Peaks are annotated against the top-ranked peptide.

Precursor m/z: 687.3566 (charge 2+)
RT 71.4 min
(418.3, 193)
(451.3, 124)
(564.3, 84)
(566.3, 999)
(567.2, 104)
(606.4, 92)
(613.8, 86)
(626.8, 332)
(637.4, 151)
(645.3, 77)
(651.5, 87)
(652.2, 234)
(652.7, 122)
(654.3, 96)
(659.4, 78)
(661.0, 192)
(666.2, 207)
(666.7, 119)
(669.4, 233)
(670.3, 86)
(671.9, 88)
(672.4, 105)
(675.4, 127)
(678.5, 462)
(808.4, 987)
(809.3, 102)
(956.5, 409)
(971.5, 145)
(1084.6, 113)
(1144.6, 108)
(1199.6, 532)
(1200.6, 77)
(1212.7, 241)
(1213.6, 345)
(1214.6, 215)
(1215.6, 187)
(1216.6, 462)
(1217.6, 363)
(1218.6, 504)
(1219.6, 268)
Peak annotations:
m/z 566.3: y4
m/z 956.5: y8
m/z 418.3: b1
m/z 606.4: b3
m/z 808.4: b5
m/z 971.5: b6
m/z 1084.6: b7
m/z 1199.6: b8
m/z 675.4: b4-H2O
m/z 678.5: prec-H2O++
m/z 567.2: y4 iso1
m/z 809.3: b5 iso1
m/z 1200.6: b8 iso1
Putative IDs: {"[TMTpro]-LGMSDYLDR": "99%"}
Modified residues: a TMTpro tag on the N-terminus
Calculated monoisotopic mass: 1372.6981 Da
Precursor mass error: +0.4 ppm
Intensity explained: 46%
Bond coverage: 6 of 8
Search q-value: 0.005
Measured neutral mass: 1372.699 Da
Order not fixed by the main ion series: G2-M3, S4-D5

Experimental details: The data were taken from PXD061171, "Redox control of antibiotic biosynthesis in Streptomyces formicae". Source species: Streptomyces formicae. Sample conditions: material: whole-cell biomass; medium: SFM agar; time: 5 days growth. Enzyme: trypsin. Which instrument and fragmentation? Orbitrap Eclipse and CID. Expect fragment mass errors of up to 0.5 m/z.